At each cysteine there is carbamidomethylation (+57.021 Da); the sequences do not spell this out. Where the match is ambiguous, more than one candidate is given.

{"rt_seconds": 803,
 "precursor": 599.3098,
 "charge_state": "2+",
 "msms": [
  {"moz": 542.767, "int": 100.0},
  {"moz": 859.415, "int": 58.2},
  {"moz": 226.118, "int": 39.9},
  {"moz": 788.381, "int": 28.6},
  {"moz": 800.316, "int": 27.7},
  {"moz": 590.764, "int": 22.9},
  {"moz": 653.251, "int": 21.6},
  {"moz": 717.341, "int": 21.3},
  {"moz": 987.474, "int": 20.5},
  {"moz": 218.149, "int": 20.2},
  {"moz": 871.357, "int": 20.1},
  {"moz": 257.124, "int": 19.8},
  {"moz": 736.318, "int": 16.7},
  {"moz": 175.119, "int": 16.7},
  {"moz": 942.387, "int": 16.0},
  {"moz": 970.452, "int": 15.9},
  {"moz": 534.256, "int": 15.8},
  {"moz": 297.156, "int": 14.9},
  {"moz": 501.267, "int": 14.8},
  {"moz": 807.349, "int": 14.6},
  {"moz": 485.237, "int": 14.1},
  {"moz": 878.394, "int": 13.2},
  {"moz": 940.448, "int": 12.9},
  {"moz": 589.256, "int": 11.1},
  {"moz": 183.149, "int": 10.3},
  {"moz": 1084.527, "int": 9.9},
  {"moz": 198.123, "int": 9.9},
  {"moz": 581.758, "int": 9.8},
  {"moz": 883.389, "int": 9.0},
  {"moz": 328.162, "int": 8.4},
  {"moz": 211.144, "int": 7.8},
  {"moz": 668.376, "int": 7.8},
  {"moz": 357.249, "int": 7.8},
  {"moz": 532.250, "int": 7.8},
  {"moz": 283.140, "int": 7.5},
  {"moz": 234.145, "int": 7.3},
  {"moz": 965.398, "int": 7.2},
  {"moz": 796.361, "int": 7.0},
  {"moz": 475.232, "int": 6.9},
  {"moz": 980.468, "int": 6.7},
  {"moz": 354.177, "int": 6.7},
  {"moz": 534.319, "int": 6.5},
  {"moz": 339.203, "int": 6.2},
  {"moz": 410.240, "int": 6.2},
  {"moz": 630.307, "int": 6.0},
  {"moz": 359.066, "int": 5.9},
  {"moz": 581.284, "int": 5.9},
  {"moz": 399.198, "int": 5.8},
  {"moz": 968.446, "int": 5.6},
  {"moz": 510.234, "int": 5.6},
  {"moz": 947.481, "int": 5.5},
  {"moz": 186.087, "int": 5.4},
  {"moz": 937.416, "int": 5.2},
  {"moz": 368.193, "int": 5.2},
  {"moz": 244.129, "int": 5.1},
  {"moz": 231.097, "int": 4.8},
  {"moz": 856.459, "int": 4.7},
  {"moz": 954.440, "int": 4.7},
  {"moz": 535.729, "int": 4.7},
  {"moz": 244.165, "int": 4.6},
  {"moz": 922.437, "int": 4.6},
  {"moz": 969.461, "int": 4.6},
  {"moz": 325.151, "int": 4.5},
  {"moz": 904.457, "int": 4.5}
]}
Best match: IPQAASEGPEAK
Posterior probability: 0.99
Elemental formula: C51H84N14O19
Theoretical neutral mass: 1196.6037 Da
Error: +1.1 ppm
Matched intensity: 52%
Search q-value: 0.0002
Matched peaks:
218.149	y(2)
501.267	y(5)
630.307	y(6)
717.341	y(7)
788.381	y(8)
859.415	y(9)
987.474	y(10)
1084.527	y(11)
542.767	y(11)++
211.144	b(2)
339.203	b(3)
410.240	b(4)
980.468	b(10)
969.461	y(10)-H2O
970.452	y(10)-NH3
485.237	y(10)-H2O++
534.256	y(11)-NH3++
183.149	a(2)
198.123	internal PQ-CO
226.118	internal PQ
297.156	internal PQA
368.193	internal PQAA
Likely interfering peptide: AGQAAFGNM(ox)CR, charge 2, m/z 599.76; its peaks: y(1) 175.119, b(3) 257.124, b(4) 328.162, b(5) 399.198, y(5) 653.251, y(6) 800.316, y(7) 871.357, y(8) 942.387

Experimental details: Source organism: Nicotiana benthamiana. Agroinfiltrated leaves; biotin-labelled proteins enriched on streptavidin beads, or GFP-fusions immunoprecipitated with anti-GFP nanobody beads; on-bead or S-trap trypsin digestion; C18 nanoLC, Q Exactive Plus positive mode, top-10 DDA. The sample: material: leaf; treatment: biotin labelling; time: 2 h; extract: streptavidin enrichment of biotinylated proteins. Proteolysis: trypsin. Method used for fragmentation: HCD.